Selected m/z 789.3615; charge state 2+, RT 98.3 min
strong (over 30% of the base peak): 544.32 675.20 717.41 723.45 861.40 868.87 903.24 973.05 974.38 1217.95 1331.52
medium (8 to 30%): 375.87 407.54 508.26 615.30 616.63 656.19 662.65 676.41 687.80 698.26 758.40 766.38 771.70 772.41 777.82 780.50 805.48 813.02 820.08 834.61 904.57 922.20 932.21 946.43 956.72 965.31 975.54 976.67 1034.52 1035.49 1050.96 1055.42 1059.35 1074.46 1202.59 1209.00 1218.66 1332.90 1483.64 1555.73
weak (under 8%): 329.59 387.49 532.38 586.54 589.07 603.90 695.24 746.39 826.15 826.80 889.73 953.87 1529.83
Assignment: MDIPFLGEMPAEPM
Confidence: confident, 98%
Modified residues: none; Monoisotopic mass: 1576.6976 Da; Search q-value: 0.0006; Protein: NAD(P)H-hydrate epimerase (NAXE, Q8NCW5); Organism: Homo sapiens; Observed mass: 1576.708 Da; Order taken from the database: M1-I3, P4-F5, G7-E8, P10-A11, E12-M14
Interpreted peaks:
- y3, 375.87
- y5, 544.32
- y6, 675.20
- y8, 861.40
- y9, 974.38
- y11, 1218.66
- b6, 717.41
- b8, 903.24
- b9, 1034.52
- b11, 1202.59
- a7, 746.39
- y12 or b12, 1331.52
- parent-H2O 2+, 780.50
- y9 M+1, 975.54

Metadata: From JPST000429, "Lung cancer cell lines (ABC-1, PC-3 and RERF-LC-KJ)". The sample material stems from Homo sapiens. Conditions of this sample: strain: ABC-1; material: cells; health: lung adenocarcinoma. The digestion used trypsin. For these measurements the instrument was LTQ Orbitrap and fragmentation was done by CID. Fragment tolerance: 0.5 m/z.